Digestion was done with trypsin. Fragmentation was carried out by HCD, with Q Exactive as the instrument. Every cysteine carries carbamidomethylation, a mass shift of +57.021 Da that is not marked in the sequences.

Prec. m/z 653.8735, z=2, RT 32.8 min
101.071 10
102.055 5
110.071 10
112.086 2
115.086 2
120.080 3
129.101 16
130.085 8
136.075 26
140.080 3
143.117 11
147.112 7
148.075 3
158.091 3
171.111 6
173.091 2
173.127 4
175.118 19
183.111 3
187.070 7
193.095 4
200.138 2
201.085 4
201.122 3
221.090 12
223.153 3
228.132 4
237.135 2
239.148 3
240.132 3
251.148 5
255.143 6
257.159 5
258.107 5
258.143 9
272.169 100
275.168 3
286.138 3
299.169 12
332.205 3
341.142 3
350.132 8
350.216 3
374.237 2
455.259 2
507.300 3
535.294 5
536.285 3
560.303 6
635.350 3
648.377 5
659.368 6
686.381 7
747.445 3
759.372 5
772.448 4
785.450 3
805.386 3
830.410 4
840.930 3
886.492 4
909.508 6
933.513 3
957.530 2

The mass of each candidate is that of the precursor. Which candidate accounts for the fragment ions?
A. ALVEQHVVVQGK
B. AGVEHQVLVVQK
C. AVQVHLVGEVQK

C. Matching b and y ions: 1 for A, 5 for B and 14 for C.

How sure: 0.99
Peak assignments: 101.071 [imm(Q)], 102.055 [imm(E)], 110.071 [imm(H)], 129.101 [y1-H2O], 130.085 [y1-NH3], 143.117 [a2], 147.112 [y1], 171.111 [b2], 257.159 [y2-H2O], 258.143 [y2-NH3], 275.168 [y2], 286.138 [internal VGE], 299.169 [b3], 350.216 [internal VHL], 374.237 [y3], 455.259 [y8++], 507.300 [a5], 535.294 [b5], 560.303 [y5], 648.377 [b6], 659.368 [y6], 747.445 [b7], 772.448 [y7], 909.508 [y8], 933.513 [b9]
Probably mixed in: YGEATVTVVDPR (2+, m/z 653.83): 175.118 [y1], 221.090 [b2], 272.169 [y2], 350.132 [b3], 686.381 [y6], 785.450 [y7], 886.492 [y8], 957.530 [y9]